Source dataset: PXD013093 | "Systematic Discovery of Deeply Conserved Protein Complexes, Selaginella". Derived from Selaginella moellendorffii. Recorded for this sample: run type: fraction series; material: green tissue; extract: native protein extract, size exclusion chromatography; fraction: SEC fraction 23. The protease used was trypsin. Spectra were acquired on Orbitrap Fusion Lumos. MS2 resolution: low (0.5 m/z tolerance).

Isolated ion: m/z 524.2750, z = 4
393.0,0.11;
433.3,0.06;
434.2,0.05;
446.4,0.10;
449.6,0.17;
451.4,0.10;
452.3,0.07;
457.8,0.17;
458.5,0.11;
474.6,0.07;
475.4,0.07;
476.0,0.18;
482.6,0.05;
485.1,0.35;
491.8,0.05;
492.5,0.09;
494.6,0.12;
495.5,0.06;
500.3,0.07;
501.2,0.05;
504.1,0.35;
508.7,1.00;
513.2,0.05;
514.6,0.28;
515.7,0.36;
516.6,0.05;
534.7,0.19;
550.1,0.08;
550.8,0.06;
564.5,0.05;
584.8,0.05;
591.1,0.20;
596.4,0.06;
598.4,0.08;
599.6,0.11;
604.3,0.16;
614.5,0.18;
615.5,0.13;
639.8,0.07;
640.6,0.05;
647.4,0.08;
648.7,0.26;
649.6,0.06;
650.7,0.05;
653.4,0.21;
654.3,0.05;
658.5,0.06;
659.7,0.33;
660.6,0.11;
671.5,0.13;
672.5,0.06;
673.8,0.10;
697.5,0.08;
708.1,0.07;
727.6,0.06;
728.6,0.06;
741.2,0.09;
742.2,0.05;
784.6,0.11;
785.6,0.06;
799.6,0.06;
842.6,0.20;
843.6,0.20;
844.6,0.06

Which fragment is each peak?
- 446.4: y4
- 457.8: b8++
- 485.1: y10++
- 534.7: y11++
- 591.1: y12++
- 599.6: b11++
- 648.7: y13++
- 671.5: b6
- 672.5: b6 isotope
- 697.5: y7
- 784.6: y8
- 785.6: y8 isotope

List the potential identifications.
HM(ox)GLTDKDIVALSGGHTLGR (0.99)

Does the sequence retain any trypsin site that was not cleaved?
1; cleavage was missed after K7.

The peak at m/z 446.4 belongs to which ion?
The peak at m/z 446.4 is y4: the last 4 residues (TLGR), charge 1+.

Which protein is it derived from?
L-ascorbate peroxidase (SELMODRAFT_270176, D8QQ91), residues 148 to 167 (shared; other genes: 1).

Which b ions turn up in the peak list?
b6, b8 and b11.